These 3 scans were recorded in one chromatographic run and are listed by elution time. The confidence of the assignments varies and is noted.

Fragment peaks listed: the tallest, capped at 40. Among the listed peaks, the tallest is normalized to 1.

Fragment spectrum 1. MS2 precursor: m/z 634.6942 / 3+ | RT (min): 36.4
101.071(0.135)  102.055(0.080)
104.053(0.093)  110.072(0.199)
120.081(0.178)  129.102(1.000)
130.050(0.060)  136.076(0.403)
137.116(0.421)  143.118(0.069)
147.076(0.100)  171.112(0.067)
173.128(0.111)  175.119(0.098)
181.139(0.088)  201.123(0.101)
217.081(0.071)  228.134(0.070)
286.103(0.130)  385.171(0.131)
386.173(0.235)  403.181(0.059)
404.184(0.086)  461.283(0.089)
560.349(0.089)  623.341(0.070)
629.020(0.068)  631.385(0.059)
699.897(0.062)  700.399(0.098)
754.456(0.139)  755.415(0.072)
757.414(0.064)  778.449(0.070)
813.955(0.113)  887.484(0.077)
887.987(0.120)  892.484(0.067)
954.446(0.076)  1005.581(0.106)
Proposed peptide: KFLDAGHKLNFAVASRK (prob. 99%)
Intensity explained: 45%
Taxon: Homo sapiens
Order not fixed by the main ion series: A5-K8, A14-K17
Annotation: 110.072 is H immonium | 120.081 is F immonium | 129.102 is y1-H2O+ | 461.283 is y4+ | 560.349 is y5+ | 629.020 is p-NH3+++ | 631.385 is y6+ | 699.897 is y13++ | 700.399 is y13++ M+1 | 757.414 is y14++ | 778.449 is y7+ | 813.955 is y15++ | 887.484 is y16++ | 887.987 is y16++ M+1 | 892.484 is y8+ | 1005.581 is y9+

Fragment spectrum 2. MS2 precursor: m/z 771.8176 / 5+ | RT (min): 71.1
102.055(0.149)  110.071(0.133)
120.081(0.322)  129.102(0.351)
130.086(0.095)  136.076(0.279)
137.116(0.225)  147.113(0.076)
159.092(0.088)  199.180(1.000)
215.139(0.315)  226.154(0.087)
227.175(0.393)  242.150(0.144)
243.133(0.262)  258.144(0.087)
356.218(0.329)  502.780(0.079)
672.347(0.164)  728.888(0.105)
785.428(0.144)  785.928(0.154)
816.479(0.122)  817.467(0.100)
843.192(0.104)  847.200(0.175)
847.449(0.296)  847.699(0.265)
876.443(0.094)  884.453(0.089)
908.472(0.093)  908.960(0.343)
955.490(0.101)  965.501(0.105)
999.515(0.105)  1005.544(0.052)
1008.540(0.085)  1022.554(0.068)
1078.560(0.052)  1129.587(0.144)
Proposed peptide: IIELPFQNKHLSMFILLPKDVEDESTGLEKIEK via the M+1 peak (prob. 55%)
Annotation: 102.055 is E immonium | 110.071 is H immonium | 120.081 is F immonium | 129.102 is y1-H2O+ | 130.086 is y1-NH3+ | 147.113 is y1+ | 199.180 is a2+ | 215.139 is int. IE-CO | 226.154 is int. PK | 227.175 is b2+ | 243.133 is int. IE | 258.144 is y2-H2O+ | 356.218 is b3+ | 502.780 is y9++ | 816.479 is y7+ | 908.960 is y16++ | 965.501 is y17++

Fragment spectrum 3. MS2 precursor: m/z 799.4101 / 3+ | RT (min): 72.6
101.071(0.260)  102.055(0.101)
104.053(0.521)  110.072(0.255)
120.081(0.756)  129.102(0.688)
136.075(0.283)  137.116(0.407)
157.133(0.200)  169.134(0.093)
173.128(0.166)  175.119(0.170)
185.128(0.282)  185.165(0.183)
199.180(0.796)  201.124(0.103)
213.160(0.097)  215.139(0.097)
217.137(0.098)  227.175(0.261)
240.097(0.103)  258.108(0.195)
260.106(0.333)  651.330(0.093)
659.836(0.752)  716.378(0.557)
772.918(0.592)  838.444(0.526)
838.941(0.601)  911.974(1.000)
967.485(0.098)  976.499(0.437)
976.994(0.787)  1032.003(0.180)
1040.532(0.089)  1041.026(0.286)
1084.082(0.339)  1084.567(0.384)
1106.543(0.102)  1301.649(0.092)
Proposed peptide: LAMQEFMILPVGAANFREAMR via the M+1 peak (prob. 90%)
Intensity explained: 75%
Taxon: Homo sapiens
Order not fixed by the main ion series: L1-A2, P10-M20
Annotation: 101.071 is Q immonium | 102.055 is E immonium | 104.053 is M immonium | 120.081 is F immonium | 157.133 is a2+ | 175.119 is y1+ | 185.128 is b2+ | 199.180 is int. IL-CO | 227.175 is int. IL | 240.097 is int. QE-H2O | 258.108 is int. QE | 260.106 is int. MQ | 651.330 is y12-NH3++ | 659.836 is y12++ | 716.378 is y13++ | 772.918 is y14++ | 838.444 is y15++ | 838.941 is y15++ M+1 | 911.974 is y16++ | 967.485 is y17-H2O++ | 976.499 is y17++ | 976.994 is y17++ M+1 | 1032.003 is y18-NH3++ | 1040.532 is y18++ | 1041.026 is y18++ M+1 | 1301.649 is y12-NH3+

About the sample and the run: Derived from Homo sapiens. Conditions of this sample: material: cell lysate; method: SILAC, Q Exactive; silac pair: MCF-10A vs MCF-7. Proteins were subjected to digestion with trypsin. Fragment ions were generated by HCD.